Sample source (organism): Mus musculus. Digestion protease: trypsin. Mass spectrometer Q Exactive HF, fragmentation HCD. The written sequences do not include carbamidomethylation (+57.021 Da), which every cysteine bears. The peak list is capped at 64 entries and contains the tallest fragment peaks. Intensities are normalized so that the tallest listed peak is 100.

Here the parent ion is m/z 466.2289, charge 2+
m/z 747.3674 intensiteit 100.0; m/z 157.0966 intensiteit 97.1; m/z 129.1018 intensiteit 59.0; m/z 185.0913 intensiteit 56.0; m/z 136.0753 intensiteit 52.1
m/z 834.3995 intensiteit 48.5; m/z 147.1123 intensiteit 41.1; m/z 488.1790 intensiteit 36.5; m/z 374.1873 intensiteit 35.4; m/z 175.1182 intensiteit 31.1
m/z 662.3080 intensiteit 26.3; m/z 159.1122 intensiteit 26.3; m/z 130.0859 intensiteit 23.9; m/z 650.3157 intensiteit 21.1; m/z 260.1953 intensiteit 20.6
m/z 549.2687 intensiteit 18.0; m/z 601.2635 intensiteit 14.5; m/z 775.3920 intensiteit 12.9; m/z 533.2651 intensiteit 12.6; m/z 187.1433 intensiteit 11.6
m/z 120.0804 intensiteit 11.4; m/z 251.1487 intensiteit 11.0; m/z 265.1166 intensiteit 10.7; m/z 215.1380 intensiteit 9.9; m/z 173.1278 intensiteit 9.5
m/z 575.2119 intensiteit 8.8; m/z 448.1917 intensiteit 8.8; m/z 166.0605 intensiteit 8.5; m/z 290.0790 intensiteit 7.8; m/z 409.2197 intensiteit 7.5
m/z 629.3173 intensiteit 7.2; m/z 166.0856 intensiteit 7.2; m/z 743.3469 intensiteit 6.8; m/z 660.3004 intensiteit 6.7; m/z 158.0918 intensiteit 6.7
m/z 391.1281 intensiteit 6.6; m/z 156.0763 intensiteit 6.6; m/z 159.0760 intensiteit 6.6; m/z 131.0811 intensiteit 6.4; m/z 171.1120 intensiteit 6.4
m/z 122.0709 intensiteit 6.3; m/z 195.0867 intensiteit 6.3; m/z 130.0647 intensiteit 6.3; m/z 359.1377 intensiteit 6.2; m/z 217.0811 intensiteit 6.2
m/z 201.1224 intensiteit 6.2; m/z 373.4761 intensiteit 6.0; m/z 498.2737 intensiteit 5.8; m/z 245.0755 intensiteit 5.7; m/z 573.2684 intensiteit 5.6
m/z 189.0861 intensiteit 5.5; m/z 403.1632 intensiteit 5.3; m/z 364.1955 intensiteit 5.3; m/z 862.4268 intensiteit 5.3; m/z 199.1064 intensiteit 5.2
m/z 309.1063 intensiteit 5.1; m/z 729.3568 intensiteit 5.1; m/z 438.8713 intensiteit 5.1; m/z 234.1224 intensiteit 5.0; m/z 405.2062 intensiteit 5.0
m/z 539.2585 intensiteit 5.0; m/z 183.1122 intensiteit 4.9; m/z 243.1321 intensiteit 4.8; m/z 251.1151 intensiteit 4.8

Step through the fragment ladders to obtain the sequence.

Neutral precursor mass: 930.443 Da, from m/z 466.2289 at charge 2+.

The y ions, taken from the C-terminus, build up from water plus a proton (19.018):
y1 147.1123: +128.0945 = K
y2 260.1953: +113.0830 = L/I
y4 549.2687: +289.0734 = a gap, perhaps C(+57.02) + E
y5 650.3157: +101.0470 = T
y6 747.3674: +97.0517 = P
y7 834.3995: +87.0321 = S
The gap from the last y ion to the whole peptide (MH+) is 97.05, which corresponds to P

Putting the steps together: PSPT{289.0734}LK. This is not a full sequence. I and L are not distinguished.

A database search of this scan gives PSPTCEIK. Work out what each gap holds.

289.0734 = C[+57.0215]E (calculated 289.073)
Peptide mass: 930.448 Da (calculated).

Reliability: 99%
Fragment ions:
129.10	y1-H2O
130.09	y1-NH3
147.11	y1
157.10	a2
171.11	internal-PT-CO
185.09	b2
199.11	internal-PT
215.14	internal-EI-CO
243.13	internal-EI
260.20	y2
290.08	internal-CE
359.14	internal-PTC
374.19	y6++
391.13	internal-TCE
403.16	internal-CEI
488.18	internal-PTCE
549.27	y4
601.26	internal-PTCEI
650.32	y5
729.36	y6-H2O
747.37	y6
834.40	y7